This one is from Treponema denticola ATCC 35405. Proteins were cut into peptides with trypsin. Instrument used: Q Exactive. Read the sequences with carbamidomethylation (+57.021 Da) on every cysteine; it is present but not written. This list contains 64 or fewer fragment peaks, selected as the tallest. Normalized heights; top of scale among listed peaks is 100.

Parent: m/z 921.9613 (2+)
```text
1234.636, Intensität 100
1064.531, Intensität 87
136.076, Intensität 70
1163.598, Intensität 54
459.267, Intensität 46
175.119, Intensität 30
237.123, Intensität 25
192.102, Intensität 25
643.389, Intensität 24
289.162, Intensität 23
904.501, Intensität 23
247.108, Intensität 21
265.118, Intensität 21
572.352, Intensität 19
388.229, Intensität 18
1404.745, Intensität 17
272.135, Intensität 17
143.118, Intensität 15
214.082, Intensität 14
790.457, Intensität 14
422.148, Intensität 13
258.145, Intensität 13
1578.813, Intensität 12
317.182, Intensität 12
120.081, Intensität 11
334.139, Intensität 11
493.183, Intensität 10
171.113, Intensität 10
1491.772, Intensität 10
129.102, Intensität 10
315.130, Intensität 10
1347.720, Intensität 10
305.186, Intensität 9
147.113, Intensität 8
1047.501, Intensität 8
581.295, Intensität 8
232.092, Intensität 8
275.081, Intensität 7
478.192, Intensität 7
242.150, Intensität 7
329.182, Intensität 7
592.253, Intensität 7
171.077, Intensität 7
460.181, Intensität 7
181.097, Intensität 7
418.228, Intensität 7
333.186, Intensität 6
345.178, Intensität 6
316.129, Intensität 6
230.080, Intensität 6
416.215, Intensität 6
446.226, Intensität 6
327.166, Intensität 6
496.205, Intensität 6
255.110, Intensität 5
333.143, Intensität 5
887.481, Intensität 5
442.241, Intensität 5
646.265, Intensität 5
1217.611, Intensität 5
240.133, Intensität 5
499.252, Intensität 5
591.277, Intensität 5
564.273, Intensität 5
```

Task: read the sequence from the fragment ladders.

The neutral mass is 1841.908 Da for the 2+ precursor at m/z 921.9613.

y series | from C-terminus | start H2O + H+ (19.018):
y1 175.119: +156.101 = R
y2 289.162: +114.043 = N
y3 388.229: +99.067 = V
y4 459.267: +71.038 = A
y5 572.352: +113.085 = L/I
y6 643.389: +71.037 = A
y7 790.457: +147.068 = F
y8 904.501: +114.044 = N
y9 1064.531: +160.030 = C(+57.02)
y10 1163.598: +99.067 = V
y11 1234.636: +71.038 = A
y12 1347.720: +113.084 = L/I
y13 1404.745: +57.025 = G
y14 1491.772: +87.027 = S
y15 1578.813: +87.041 = S
Difference between MH+ and the last y ion: 264.10 = maybe T + Y; order not shown

The b ladder begins at 1.007 (a proton) and is read from the N-terminus:
b2 265.118: +264.111 = maybe T + Y; order not shown
b ion 496.205: +231.087 = maybe A + C(+57.02); order not shown

Together the steps give [264.111 Da]SSGLAVCNFALAVNR, with each open stretch written as its mass. Mass does not tell L from I, so L stands for either.

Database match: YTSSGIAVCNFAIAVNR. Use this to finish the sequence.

- YT: calculated 264.111, observed 264.111
Total: 1841.909 Da calculated, 1841.908 Da from the precursor.

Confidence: 99%
Marked peaks: immonium F (120.081); immonium Y (136.076); int(GI-28) (143.118); int(GI) (171.113); y1 (175.119); int(SSG-18) (214.082); int(SSG) (232.092); a2 (237.123); int(SGI-18) (240.133); int(GIA) (242.150); b2-18 (247.108); int(SGI) (258.145); b2 (265.118); y2-17 (272.135); int(CN) (275.081); y2 (289.162); int(SGIA) (329.182); b3-18 (334.139); int(SSGI) (345.178); y3 (388.229); int(CNF) (422.148); y4-17 (442.241); y4 (459.267); b5-18 (478.192); int(CNFA) (493.183); b5 (496.205); y5 (572.352); b6-18 (591.277); y6 (643.389); y7 (790.457); y8-17 (887.481); y8 (904.501); y9-17 (1047.501); y9 (1064.531); y10 (1163.598); y11-17 (1217.611); y11 (1234.636); y12 (1347.720); y13 (1404.745); y14 (1491.772); y15 (1578.813)